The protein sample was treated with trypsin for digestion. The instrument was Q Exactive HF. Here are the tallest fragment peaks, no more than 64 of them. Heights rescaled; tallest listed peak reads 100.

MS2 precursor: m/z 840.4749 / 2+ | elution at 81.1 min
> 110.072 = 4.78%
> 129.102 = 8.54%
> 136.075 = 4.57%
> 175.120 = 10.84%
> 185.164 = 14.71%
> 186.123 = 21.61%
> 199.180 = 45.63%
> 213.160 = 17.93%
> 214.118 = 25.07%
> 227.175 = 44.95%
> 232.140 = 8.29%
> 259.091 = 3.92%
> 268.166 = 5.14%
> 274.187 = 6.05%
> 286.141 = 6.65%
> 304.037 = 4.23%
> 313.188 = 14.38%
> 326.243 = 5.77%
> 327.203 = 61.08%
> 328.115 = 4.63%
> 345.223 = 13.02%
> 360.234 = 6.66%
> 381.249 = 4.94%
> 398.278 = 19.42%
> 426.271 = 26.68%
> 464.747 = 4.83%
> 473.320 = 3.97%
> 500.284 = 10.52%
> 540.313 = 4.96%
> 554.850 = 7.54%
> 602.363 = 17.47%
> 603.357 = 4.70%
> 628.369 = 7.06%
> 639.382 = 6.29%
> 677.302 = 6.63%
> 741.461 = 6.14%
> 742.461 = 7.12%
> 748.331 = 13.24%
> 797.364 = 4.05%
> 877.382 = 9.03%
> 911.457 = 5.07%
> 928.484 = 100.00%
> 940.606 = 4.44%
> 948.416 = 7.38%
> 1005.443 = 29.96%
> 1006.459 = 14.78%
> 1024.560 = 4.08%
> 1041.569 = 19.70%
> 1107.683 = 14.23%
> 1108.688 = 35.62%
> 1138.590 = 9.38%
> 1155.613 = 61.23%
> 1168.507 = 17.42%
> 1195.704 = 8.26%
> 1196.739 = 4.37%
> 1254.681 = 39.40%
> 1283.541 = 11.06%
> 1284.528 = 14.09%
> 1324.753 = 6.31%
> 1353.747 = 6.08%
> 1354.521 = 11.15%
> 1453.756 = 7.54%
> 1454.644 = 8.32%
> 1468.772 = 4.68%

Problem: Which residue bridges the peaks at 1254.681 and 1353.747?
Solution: Gap: 99.066 | Match: valine (V) | Residue mass: 99.068

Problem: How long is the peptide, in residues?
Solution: The peptide has 15 residues.

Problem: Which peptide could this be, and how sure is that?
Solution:
* LVNVVNLPNDELKGR, 0.99

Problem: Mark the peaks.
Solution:
928.48 y8
1155.61 y10
327.20 b3
1254.68 y11
426.27 b4
214.12 internal VN
186.12 internal KG
1041.57 y9
398.28 a4
213.16 b2
602.36 y5
185.16 a2
313.19 internal VNV
175.12 y1
1138.59 y10-NH3
232.14 y2
360.23 y3
639.38 b6
1353.75 y12
911.46 y8-NH3
464.75 y8^2
473.32 y4
Likely interfering peptide: LIVADYGAEAC[Carbamidomethyl]GDAVR, 2+, precursor 840.41. Ions: b2 227.18, y2 274.19, b3 326.24, y3 345.22, y6 677.30, y8 877.38, y9 948.42, y10 1005.44, y11 1168.51, y12 1283.54